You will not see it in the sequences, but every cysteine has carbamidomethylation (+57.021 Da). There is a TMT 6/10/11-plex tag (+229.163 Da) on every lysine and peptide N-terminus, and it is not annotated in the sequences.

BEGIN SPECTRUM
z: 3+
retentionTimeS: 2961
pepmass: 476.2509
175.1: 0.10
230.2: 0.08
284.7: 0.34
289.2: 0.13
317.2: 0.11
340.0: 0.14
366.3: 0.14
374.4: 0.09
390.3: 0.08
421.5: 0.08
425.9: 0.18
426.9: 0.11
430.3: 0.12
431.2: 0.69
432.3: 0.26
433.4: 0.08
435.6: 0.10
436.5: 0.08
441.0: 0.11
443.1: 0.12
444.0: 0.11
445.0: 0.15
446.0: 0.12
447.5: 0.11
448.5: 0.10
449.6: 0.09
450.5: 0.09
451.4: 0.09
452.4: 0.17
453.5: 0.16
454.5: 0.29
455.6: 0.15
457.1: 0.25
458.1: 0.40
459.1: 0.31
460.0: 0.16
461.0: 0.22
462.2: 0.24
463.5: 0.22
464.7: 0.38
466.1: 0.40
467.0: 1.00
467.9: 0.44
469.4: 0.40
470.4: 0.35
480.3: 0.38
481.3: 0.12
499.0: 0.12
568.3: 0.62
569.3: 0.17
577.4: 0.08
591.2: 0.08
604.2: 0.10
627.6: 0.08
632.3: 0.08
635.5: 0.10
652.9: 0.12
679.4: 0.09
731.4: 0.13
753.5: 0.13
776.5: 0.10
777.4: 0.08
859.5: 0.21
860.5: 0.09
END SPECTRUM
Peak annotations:
- y1 +R, 175.1
- y3 +QA, 374.4
- y4 +G, 431.2
- y5 +H, 568.3
- y5^2, 284.7
- y7 +GQ, 753.5
- y8^2 +P, 425.9
- b1 +S, 317.2
- b2 +Y, 480.3
- b3 +P, 577.4
- b5 +PG, 731.4
- b5^2, 366.3
- b6 +Q, 859.5
- b6^2, 430.3
- b7^2 +H, 499.0
- b9^2 +GQ, 591.2
- a2, 452.4
- a1 or b3^2, 289.2
- y4 M+1, 432.3
- b2 M+1, 481.3
- y5 M+1, 569.3
- b6 M+1, 860.5
Candidate: SYPPGQHGQAR (99%)
PTMs: only the fixed ones
Calculated monoisotopic mass: 1425.7316 Da
Intensity explained: 36%
Source protein: Small ribosomal subunit protein uS4 (rpsD, Q31N52)
Residues: 29-39
Residues whose order the peaks leave open: none

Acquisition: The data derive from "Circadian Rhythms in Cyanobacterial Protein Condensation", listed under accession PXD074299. This one is from Synechococcus elongatus PCC 7942 = FACHB-805. Experimental condition: strain: PCC 7942; time: dawn; extract: soluble supernatant fraction. The digest was prepared with trypsin. MS2 spectra: CID, acquired on Orbitrap Fusion Lumos. MS2 resolution: low (0.5 m/z tolerance).